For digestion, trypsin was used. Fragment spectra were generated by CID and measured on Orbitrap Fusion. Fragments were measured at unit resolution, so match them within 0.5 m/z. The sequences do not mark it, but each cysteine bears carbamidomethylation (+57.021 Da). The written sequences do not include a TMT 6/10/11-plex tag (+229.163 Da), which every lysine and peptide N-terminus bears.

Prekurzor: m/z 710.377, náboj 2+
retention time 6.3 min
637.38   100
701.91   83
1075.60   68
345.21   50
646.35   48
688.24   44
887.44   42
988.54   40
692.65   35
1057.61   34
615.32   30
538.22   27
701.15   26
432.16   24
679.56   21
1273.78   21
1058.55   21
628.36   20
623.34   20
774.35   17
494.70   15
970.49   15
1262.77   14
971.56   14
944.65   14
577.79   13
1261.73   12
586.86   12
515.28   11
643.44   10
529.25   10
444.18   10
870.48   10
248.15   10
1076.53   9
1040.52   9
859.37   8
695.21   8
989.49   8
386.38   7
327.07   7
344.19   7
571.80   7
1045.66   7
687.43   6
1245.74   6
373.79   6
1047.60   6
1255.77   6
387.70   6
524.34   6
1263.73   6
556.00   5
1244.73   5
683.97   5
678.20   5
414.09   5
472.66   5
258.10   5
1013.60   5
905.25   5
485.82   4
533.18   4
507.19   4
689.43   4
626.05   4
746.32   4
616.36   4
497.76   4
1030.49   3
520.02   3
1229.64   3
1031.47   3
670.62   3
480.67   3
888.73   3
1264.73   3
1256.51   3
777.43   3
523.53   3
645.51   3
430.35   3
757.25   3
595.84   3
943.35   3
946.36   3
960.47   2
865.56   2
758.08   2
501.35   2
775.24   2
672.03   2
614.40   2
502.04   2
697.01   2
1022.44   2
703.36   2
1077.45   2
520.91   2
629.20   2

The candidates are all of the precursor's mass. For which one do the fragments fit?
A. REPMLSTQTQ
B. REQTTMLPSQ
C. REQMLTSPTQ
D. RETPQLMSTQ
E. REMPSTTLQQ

C
b and y ions that find a matching peak: 9 for A, 8 for B, 20 for C, 8 for D and 7 for E.

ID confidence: high, 99%
Fragment assignments: 637.38 = b9++, 1075.60 = b7, 345.21 = y3, 646.35 = y6, 887.44 = b5, 988.54 = b6, 1057.61 = b7-H2O, 615.32 = a3, 432.16 = y4, 1273.78 = b9, 628.36 = y6-H2O, 774.35 = b4, 970.49 = b6-H2O, 586.86 = b8++, 515.28 = b2, 643.44 = b3, 870.48 = b5-NH3, 248.15 = y2, 1076.53 = b7 M+1, 989.49 = b6 M+1, 386.38 = b1, 1047.60 = a7, 533.18 = y5, 777.43 = y7, 775.24 = b4 M+1, 629.20 = y6-H2O M+1